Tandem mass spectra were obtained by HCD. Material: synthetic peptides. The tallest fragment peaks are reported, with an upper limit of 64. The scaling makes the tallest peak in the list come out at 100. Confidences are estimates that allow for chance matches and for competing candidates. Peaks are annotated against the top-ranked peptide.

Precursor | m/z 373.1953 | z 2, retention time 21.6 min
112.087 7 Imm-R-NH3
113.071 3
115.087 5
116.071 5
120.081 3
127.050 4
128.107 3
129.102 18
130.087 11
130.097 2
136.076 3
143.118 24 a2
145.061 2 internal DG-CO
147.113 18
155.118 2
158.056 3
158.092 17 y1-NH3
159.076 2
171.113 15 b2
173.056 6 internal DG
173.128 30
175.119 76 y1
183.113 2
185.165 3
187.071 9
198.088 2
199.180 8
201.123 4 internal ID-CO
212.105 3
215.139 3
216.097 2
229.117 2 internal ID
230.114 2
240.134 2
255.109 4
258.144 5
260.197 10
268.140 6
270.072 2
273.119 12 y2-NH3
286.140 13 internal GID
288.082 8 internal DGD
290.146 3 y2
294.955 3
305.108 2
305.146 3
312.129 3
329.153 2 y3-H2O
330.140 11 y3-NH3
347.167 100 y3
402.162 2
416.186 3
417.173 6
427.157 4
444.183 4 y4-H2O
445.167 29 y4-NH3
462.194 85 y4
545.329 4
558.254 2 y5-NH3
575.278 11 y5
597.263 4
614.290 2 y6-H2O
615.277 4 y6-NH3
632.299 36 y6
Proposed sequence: LGIDGDR, 99%
Modifications: none
Elemental formula: C30H52N10O12
Theoretical neutral mass: 744.3766 Da
Intensity explained: 70%
Neutral mass: 744.376 Da
Residues the ladder does not order: none